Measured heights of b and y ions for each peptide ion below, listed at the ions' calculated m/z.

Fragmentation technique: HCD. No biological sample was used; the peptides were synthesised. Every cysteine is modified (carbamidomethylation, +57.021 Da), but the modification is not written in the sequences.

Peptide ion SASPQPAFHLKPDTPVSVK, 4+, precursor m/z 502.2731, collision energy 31
147.11=1304[y1] 159.08=6060[b2] 246.11=1252[b3] 246.18=431[y2] 265.17=907[y5(2+)] 315.69=86[y6(2+)] 333.21=1165[y3] 407.57=232[y11(3+)] 421.73=846[y8(2+)] 432.28=374[y4]
456.59=166[y12(3+)] 471.22=92[b5] 480.27=60[y13(3+)] 485.78=426[y9(2+)] 512.62=1392[y14(3+)] 529.33=1666[y5] 555.31=125[y15(3+)] 587.66=1951[y16(3+)] 610.85=941[y11(2+)] 616.67=637[y17(3+)]
630.38=1151[y6] 684.39=751[y12(2+)] 719.91=513[y13(2+)] 745.41=223[y7] 768.43=10000[y14(2+)] 832.46=261[y15(2+)] 842.46=3447[y8] 880.99=190[y16(2+)] 970.56=771[y9] 1083.64=359[y10]
1220.70=119[y11]

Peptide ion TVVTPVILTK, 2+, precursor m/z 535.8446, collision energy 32
147.11=307[y1] 201.12=10000[b2] 248.16=541[y2] 300.19=1234[b3] 335.73=2017[y6(2+)] 361.24=1371[y3] 386.25=286[y7(2+)] 401.24=364[b4] 474.33=1086[y4] 498.29=31[b5]
573.40=204[y5] 670.45=6011[y6] 771.50=4185[y7] 870.57=8647[y8] 969.63=101[y9]

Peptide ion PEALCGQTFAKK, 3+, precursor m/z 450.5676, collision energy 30
147.11=7612[y1] 227.10=4731[b2] 247.16=839[y4(2+)] 275.21=3435[y2] 297.68=2732[y5(2+)] 298.14=8740[b3] 346.24=4805[y3] 390.22=822[y7(2+)] 411.22=7173[b4] 470.24=4189[y8(2+)]
493.31=6309[y4] 526.78=2874[y9(2+)] 562.30=4314[y10(2+)] 571.25=3147[b5] 594.36=10000[y5] 626.82=1967[y11(2+)] 628.28=1245[b6] 722.42=1482[y6] 756.33=1342[b7] 779.44=3708[y7]
857.38=925[b8] 939.47=3108[y8]

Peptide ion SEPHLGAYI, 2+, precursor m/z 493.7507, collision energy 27
132.10=10000[y1] 217.08=4504[b2] 295.17=1302[y2] 564.28=1284[b5] 692.34=3755[b7] 770.42=6509[y7] 855.40=5547[b8]

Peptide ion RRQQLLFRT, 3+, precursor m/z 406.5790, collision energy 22
120.07=10000[y1] 157.11=917[b2(2+)] 221.14=942[b3(2+)] 389.23=609[y6(2+)] 398.25=1467[b6(2+)] 423.24=3054[y3] 441.27=767[b3] 471.79=1769[b7(2+)] 531.31=1161[y8(2+)] 536.32=6265[y4]
549.84=8330[b8(2+)] 649.40=1790[y5] 777.46=724[y6]

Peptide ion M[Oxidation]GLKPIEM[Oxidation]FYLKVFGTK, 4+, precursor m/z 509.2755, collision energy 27
147.11=1473[y1] 205.06=1044[b2] 226.63=239[y4(2+)] 248.16=285[y2] 276.16=1057[y5(2+)] 305.18=1700[y3] 318.15=1259[b3] 328.69=260[b6(2+)] 340.21=994[y6(2+)] 368.21=324[y9(3+)]
393.21=653[b7(2+)] 396.75=1628[y7(2+)] 417.23=1410[y10(3+)] 446.24=286[b4] 452.25=4832[y4] 466.73=1671[b8(2+)] 478.28=4106[y8(2+)] 530.29=3330[y13(3+)] 540.27=1038[b9(2+)] 543.30=237[b5]
551.32=4700[y5] 551.82=7783[y9(2+)] 572.98=5122[y14(3+)] 610.68=967[y15(3+)] 621.80=734[b10(2+)] 625.34=7085[y10(2+)] 629.69=10000[y16(3+)] 656.38=641[b6] 678.34=217[b11(2+)] 679.41=2264[y6]
689.86=5103[y11(2+)] 746.40=1099[y12(2+)] 785.42=609[b7] 792.50=933[y7] 794.93=6079[y13(2+)] 893.97=319[b15(2+)] 932.46=336[b8] 955.56=413[y8] 1102.63=183[y9] 1242.59=210[b10]
1355.67=147[b11]

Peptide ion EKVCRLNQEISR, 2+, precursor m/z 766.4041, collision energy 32
175.12=6738[y1] 258.14=817[b2] 262.15=1388[y2] 357.21=2600[b3] 375.24=4587[y3] 504.28=1095[y4] 508.29=840[y8(2+)] 579.29=2898[b9(2+)] 588.30=1093[y9(2+)] 632.34=1162[y5]
635.83=801[b10(2+)] 637.84=1022[y10(2+)] 673.35=1848[b5] 679.35=607[b11(2+)] 701.88=10000[y11(2+)] 746.38=2358[y6] 786.43=553[b6] 859.46=3994[y7] 900.47=511[b7] 1028.53=907[b8]
1157.57=3855[b9] 1270.66=1143[b10] 1357.69=1763[b11]